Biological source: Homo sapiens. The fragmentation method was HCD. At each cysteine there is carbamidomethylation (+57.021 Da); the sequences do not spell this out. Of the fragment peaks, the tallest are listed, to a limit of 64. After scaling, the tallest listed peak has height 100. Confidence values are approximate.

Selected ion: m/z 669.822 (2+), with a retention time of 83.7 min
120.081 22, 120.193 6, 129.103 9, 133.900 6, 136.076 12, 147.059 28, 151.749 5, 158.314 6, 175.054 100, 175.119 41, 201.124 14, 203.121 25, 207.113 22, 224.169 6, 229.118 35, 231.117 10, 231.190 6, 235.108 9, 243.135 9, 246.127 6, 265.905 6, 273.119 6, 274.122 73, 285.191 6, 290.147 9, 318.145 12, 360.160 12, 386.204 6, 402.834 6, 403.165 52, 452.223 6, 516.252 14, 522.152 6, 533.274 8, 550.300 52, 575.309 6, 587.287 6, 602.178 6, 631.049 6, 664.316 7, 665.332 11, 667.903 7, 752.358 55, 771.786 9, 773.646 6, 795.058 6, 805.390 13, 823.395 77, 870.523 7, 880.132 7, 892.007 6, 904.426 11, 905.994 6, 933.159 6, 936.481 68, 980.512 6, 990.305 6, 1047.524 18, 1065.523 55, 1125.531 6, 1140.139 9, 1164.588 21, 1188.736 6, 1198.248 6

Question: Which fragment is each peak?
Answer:
- y1 +R, 175.119
- y2 +D, 290.147
- y4 +FL, 550.300
- y5 +D, 665.332
- y6 +S, 752.358
- y7 +A, 823.395
- y8 +L, 936.481
- y9 +E, 1065.523
- y10 +V, 1164.588
- b1 +[+43.0058]-M, 175.054
- b2 +V, 274.122
- b3 +E, 403.165
- b4 +L, 516.252
- b5 +A, 587.287
- y2-17, 273.119
- y3-17, 386.204
- y7-18, 805.390
- a1, 147.059
- a2, 246.127
- internal VE-28, 201.124
- internal VE, 229.118
- internal EL, 243.135
- Imm-F, 120.081

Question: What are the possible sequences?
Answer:
- [+43.0058]-MVELASDFLDR - 0.99

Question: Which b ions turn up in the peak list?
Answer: b1, b2, b3, b4 and b5.